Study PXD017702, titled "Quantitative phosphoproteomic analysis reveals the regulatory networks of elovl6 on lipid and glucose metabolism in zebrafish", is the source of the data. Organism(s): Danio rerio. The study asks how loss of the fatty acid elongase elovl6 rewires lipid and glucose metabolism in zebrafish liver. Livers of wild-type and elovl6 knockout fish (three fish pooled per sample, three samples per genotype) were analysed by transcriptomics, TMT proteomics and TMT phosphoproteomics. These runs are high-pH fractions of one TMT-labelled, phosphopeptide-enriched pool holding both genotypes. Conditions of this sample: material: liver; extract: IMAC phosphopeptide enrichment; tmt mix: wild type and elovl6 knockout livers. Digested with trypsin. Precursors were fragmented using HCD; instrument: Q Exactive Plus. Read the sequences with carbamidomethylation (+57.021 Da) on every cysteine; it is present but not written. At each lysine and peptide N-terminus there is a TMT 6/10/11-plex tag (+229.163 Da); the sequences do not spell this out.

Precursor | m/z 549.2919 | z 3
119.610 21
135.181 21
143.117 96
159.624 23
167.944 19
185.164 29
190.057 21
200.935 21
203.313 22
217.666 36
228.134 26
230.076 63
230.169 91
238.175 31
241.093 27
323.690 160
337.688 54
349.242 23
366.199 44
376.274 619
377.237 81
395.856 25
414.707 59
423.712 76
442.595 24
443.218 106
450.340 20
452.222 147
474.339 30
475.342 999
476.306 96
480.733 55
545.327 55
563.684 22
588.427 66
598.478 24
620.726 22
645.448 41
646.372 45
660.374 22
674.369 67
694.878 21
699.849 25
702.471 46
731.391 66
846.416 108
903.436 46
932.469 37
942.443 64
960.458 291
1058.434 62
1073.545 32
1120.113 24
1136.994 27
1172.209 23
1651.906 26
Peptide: FVS(+79.97)EGDGGIVK
Confidence: confident
Also possible: none
Modifications: phosphorylation on S3 | Molecular formula: C65[13C]8H119N14[15N]2O24P | Share of listed intensity explained: 66% | Source protein: Programmed cell death protein 4 (pdcd4a, F1QBM2) | Location: 456-466 | Species: Danio rerio | Precursor neutral mass: 1644.854 Da | Order taken from the database: S3-D6
Annotation: 475.342 is y2, 376.274 is y1, 960.458 is b8-98, 846.416 is b6-98, 476.306 is b2, 230.169 is tag ion, 377.237 is b1, 674.369 is b4-98, 588.427 is y3, 731.391 is b5-98, 230.076 is internal-GDG, 1058.434 is b8, 545.327 is b3-98, 702.471 is y5, 903.436 is b7-98, 645.448 is y4, 1073.545 is b9-98, 238.175 is y2^2, 228.134 is internal-GGI, 349.242 is a1